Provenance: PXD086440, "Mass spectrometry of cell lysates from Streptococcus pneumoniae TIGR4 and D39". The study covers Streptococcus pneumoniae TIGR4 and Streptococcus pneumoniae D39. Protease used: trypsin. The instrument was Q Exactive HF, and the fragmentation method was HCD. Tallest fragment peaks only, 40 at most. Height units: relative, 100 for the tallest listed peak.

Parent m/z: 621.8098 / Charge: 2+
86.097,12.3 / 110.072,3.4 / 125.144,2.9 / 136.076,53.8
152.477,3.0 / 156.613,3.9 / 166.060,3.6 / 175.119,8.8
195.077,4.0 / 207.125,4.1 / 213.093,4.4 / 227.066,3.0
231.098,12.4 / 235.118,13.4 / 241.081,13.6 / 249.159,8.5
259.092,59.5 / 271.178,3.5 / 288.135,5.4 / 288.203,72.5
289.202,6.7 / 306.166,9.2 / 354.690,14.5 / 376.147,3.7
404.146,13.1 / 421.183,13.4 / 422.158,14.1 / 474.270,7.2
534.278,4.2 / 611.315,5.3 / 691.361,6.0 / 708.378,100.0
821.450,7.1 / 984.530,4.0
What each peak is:
| m/z | ion |
|---|---|
| 175.119 | y(1) +R |
| 288.203 | y(2) +L |
| 474.270 | y(4) +AD |
| 611.315 | y(5) +H |
| 306.166 | y(5)++ |
| 708.378 | y(6) +P |
| 354.690 | y(6)++ |
| 821.450 | y(7) +I |
| 984.530 | y(8) +Y |
| 259.092 | b(2) +EE |
| 422.158 | b(3) +Y |
| 271.178 | y(2)-NH3 |
| 691.361 | y(6)-NH3 |
| 241.081 | b(2)-H2O |
| 404.146 | b(3)-H2O |
| 231.098 | a(2) |
| 207.125 | int(PH-CO) |
| 235.118 | int(PH) |
| 421.183 | int(PHAD) |
| 86.097 | immonium L/I |
| 110.072 | immonium H |
| 136.076 | immonium Y |
Call: EEYIPHADLR [0.99]
Theoretical neutral mass: 1241.6041 Da
Precursor mass error: +0.8 ppm
Matched intensity: 89%
Backbone bonds with an ion: 7 of 9
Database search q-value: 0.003
Species: Streptococcus pneumoniae
Observed mass: 1241.605 Da
Specificity: one end was not made by the enzyme